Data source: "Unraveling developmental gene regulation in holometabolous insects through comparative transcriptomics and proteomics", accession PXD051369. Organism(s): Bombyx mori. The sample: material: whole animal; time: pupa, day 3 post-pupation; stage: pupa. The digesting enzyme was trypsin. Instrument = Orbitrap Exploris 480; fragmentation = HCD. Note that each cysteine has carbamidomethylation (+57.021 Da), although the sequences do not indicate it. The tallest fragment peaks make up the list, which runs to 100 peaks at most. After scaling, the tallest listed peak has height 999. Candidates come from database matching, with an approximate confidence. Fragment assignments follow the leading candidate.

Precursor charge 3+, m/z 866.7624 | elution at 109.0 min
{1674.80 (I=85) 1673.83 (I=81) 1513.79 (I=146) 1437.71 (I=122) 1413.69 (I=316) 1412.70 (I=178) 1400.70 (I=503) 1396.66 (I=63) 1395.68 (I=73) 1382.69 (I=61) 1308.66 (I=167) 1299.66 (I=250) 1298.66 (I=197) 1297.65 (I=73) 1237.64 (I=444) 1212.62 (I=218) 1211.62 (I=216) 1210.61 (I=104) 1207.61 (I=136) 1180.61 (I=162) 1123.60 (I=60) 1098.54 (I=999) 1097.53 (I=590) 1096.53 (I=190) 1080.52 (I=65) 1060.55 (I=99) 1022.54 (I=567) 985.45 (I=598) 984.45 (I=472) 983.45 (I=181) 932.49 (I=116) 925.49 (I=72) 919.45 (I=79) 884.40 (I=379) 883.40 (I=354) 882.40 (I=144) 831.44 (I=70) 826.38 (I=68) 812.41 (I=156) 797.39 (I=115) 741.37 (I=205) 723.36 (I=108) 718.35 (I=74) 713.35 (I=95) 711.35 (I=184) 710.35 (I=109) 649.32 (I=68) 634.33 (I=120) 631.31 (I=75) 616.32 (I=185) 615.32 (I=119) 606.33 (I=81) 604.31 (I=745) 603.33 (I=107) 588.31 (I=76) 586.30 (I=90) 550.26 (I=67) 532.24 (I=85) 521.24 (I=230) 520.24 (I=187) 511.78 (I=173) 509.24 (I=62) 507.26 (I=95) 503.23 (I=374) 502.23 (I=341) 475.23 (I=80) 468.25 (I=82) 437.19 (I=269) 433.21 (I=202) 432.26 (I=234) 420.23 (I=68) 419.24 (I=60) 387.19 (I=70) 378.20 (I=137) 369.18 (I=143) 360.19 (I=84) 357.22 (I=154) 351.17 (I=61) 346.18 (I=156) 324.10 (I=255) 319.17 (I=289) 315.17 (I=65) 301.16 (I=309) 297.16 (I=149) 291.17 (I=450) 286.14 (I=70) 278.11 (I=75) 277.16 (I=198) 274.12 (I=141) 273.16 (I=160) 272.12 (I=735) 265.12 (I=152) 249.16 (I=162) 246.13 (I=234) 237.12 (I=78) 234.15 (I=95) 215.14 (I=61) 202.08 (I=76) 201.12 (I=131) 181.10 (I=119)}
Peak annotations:
234.15	y2 +SK
420.23	y3 +W
507.26	y4 +S
604.31	y5 +P
741.37	y6 +H
812.41	y7 +A
925.49	y8 +L
1022.54	y9 +P
511.78	y9++
1123.60	y10 +T
1180.61	y11 +G
1237.64	y12 +G
1400.70	y13 +Y
1513.79	y14 +I
272.12	b3 +VGD
649.32	b6 +LTY
586.30	y5-H2O
723.36	y6-H2O
1382.69	y13-H2O
1098.54	y19-H2O++
468.25	b5-H2O
631.31	b6-H2O
278.11	int(YGG)
286.14	int(GDL)
360.19	int(LTY-H2O)
378.20	int(LTY)
387.19	int(GDLT)
419.24	int(PLAH)
437.19	int(LYC)
603.33	int(PLAHPS)
What it could be: {"VGDLTYLYCIYGGTPLAHPSWSK": 0.99}
PTMs: only the fixed ones
Molecular formula: C121H176N28O34S
Monoisotopic mass: 2597.2624 Da
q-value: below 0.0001
Measured neutral mass: 2597.265 Da
Residues the ladder does not order: V1-D3, L4-Y6, L7-C9, S22-K23